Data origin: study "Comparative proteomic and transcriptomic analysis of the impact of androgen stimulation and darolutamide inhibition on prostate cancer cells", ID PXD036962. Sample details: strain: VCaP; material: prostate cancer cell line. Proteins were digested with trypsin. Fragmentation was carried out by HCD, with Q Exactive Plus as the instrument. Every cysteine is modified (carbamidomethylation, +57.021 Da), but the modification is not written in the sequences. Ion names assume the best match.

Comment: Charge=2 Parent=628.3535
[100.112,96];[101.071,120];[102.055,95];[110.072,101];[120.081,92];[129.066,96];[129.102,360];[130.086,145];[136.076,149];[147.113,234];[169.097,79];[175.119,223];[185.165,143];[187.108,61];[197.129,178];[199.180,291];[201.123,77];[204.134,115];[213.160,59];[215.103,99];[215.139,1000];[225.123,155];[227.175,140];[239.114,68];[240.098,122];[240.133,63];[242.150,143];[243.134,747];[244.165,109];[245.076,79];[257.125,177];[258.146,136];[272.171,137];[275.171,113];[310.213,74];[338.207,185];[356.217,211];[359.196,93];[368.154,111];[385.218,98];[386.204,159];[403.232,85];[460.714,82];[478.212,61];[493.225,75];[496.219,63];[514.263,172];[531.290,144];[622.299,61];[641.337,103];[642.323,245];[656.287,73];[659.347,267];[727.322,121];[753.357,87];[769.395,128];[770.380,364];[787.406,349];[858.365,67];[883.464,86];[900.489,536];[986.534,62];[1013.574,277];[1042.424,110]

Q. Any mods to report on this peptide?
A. Negative.

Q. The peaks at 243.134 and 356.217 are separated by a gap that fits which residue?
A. Between the peaks lies a gap of 113.083, matching leucine or isoleucine (L/I), for which the residue mass is 113.084.

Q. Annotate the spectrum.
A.
101.07,imm(Q)
102.06,a1+
129.10,y1-H2O+
130.09,y1-NH3+
147.11,y1+
199.18,int(II-CO)
215.14,a2+
225.12,b2-H2O+
227.18,int(II)
242.15,int(LQ)
243.13,b2+
257.13,int(QQ)
258.15,y2-NH3+
275.17,y2+
338.21,b3-H2O+
356.22,b3+
385.22,y3-H2O+
386.20,y3-NH3+
403.23,y3+
514.26,y4-NH3+
531.29,y4+
642.32,y5-NH3+
659.35,y5+
770.38,y6-NH3+
787.41,y6+
883.46,y7-NH3+
900.49,y7+
1013.57,y8+

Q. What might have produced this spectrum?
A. EIILQQQQQK - 0.99

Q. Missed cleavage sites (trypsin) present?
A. None were missed.

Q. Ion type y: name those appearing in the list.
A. y1, y2, y3, y4, y5, y6, y7 and y8.

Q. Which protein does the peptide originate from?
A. Histone-lysine N-methyltransferase 2C (KMT2C, Q8NEZ4), residues 2389 to 2398.

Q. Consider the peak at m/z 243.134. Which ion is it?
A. m/z 243.134 = b2+; the first 2 residues (EI), charge 1+.